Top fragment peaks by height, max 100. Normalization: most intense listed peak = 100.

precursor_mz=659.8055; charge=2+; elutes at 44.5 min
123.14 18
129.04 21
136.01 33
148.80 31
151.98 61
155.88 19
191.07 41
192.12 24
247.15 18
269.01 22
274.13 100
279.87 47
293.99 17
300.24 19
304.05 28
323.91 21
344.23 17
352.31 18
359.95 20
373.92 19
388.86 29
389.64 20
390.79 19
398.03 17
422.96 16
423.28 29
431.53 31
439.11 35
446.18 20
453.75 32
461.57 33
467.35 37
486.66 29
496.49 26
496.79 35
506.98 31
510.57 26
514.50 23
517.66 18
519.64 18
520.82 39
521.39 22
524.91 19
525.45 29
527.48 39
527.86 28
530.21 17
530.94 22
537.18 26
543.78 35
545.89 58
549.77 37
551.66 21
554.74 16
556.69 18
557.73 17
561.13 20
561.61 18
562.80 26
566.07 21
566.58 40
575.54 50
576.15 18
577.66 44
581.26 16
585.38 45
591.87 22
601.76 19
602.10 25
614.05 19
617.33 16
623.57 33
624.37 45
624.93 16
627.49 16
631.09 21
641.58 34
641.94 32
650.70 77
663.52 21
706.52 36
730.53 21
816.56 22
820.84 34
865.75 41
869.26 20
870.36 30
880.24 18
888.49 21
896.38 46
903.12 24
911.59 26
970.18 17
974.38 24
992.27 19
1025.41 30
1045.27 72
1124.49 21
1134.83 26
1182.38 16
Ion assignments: 274.13 [y2+] | 650.70 [p-H2O++] | 1045.27 [b9+] | 896.38 [y7+] | 136.01 [imm(Y)] | 1025.41 [y8+] | 423.28 [b4+] | 562.80 [y9++] | 1124.49 [y9+] | 293.99 [b3+]
Likeliest peptide: HGVEESYQDVR [90%]
PTMs: none | Elemental formula: C55H83N17O21 | Mass error: +1.1 ppm | Backbone bonds with an ion: 4 of 10 | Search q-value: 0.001 | Stretches of unproven order: H1-G2, E5-D9, V10-R11

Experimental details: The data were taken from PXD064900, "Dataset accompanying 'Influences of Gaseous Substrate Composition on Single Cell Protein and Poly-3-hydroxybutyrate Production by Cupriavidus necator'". The sample was obtained from Cupriavidus necator H16. Cell lysis and trypsin digestion by pressure cycling; nanoLC 240 min on Ultimate 3000 with Orbitrap Fusion Lumos, data-dependent OT-IT acquisition; label-free quantification in Proteome Discoverer. Experimental condition: strain: H16 (ATCC 17699); material: cell pellet; medium: defined minimal medium DSM 55 modified. Digestion was done with trypsin. These spectra were measured on Orbitrap Fusion Lumos. Fragment m/z values are accurate only to about 0.5.